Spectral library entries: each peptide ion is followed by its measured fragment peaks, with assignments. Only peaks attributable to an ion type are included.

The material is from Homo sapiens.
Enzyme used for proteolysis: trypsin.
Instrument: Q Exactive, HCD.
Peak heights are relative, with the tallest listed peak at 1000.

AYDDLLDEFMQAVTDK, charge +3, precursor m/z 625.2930
120.081 | 1000 F immonium; 533.292 | 561 y5+; 207.113 | 558 a2+; 792.391 | 540 y7+; 136.075 | 508 Y immonium; 363.187 | 468 y3+;
661.350 | 437 y6+; 104.053 | 380 M immonium; 644.323 | 304 y6-NH3+; 462.256 | 262 y4+; 939.456 | 261 y8+; 262.140 | 237 y2+;
129.102 | 232 y1-H2O+; 147.113 | 212 y1+; 344.145 | 208 int DDL; 201.123 | 191 int VT; 465.160 | 190 b4+; 1183.526 | 187 y10+;
578.246 | 183 b5+; 229.118 | 164 int DL; 245.076 | 161 int DE; 235.108 | 141 b2+; 935.399 | 136 b8+; 102.055 | 135 E immonium;
101.071 | 132 Q immonium; 394.124 | 123 int YDD; 392.144 | 105 int DEF; 643.341 | 101 y6-H2O+; 322.174 | 98 y6-H2O++; 130.086 | 93 y1-NH3+;
260.106 | 92 int MQ; 231.061 | 87 int DD; 1068.498 | 54 y9+; 550.249 | 51 a5+; 457.228 | 48 int DDLL; 350.133 | 48 b3+;
1082.465 | 47 b9+; 331.144 | 41 int MQA; 1296.612 | 40 y11+; 691.325 | 40 b6+; 806.353 | 39 b7+; 217.081 | 38 int TD;
358.160 | 34 int LDE; 342.202 | 34 int DLL; 345.177 | 34 y3-H2O+; 200.103 | 31 int QA
Confidence: 90%

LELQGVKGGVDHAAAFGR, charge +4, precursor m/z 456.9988
521.282 | 1000 y5+; 110.071 | 902 H immonium; 215.139 | 845 a2+; 592.319 | 827 y6+; 593.311 | 535 y12++; 671.353 | 400 y14++;
450.245 | 316 y4+; 243.134 | 312 b2+; 529.261 | 309 y11++; 1057.515 | 245 y11+; 729.376 | 244 y7+; 175.119 | 181 y1+;
102.055 | 177 E immonium; 365.193 | 177 y7++; 528.286 | 172 y16+++; 726.872 | 169 y15-NH3++; 120.081 | 166 F immonium; 242.150 | 156 int LQ;
225.123 | 130 b2-H2O+; 101.071 | 128 Q immonium; 571.636 | 128 y17+++ iso1; 844.402 | 123 y8+; 379.209 | 118 y3+; 726.378 | 81 y15-H2O++;
299.171 | 78 int LQG; 571.301 | 76 y17+++; 158.092 | 72 y1-NH3+; 422.706 | 70 y8++; 490.591 | 67 y15+++; 584.301 | 64 y12-H2O++;
232.140 | 62 y2+; 1000.490 | 58 y10+; 285.155 | 58 int QGV
Confidence: 99%